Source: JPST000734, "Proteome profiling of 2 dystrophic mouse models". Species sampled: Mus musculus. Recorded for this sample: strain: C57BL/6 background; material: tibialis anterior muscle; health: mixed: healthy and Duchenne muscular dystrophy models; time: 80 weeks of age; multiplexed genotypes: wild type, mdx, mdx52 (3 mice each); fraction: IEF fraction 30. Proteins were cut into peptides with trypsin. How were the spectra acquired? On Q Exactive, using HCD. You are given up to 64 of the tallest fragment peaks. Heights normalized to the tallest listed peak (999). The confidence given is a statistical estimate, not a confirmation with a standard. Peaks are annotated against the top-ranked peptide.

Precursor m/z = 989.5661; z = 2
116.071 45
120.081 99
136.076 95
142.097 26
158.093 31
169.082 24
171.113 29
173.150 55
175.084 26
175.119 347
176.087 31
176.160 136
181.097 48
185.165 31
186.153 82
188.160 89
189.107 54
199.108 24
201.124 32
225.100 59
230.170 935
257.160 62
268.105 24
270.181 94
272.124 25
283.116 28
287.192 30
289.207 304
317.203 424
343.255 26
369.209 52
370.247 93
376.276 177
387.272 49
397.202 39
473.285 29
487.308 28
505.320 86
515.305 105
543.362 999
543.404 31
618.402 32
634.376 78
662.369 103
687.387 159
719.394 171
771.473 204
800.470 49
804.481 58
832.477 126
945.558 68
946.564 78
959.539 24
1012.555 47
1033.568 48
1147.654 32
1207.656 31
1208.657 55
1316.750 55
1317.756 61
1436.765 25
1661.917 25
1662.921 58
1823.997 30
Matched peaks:
175.119  y1 +R
387.272  y3 +LV
543.362  y5 +GV
771.473  y7 +ID
1033.568  y9 +FD
1316.750  y12 +GLL
1661.917  y15 +PTF
317.203  b1 +(tmt)-S
515.305  b3 +PT
662.369  b4 +F
719.394  b5 +G
832.477  b6 +L
945.558  b7 +L
1207.656  b9 +FD
158.093  y1-17
257.160  y2-17
370.247  y3-17
289.207  a1
487.308  a3
634.376  a4
804.481  a6
171.113  int GL
181.097  int PT-18
199.108  int PT
270.181  int GVL
272.124  int DGV
120.081  Imm-F
230.170  tag ion
946.564  b7+i
1317.756  y12+i
Potential peptides:
* (tmt)-SPTFGLLFDIDGVLVR, 99%
Modifications: a TMT 6/10/11-plex tag on the N-terminus
Elemental formula: C90[13C]4H149N20[15N]O25
Monoisotopic mass: 1977.1138 Da
Intensity explained: 73%
Bond coverage: 10 of 15
Organism: Mus musculus
Observed mass: 1977.118 Da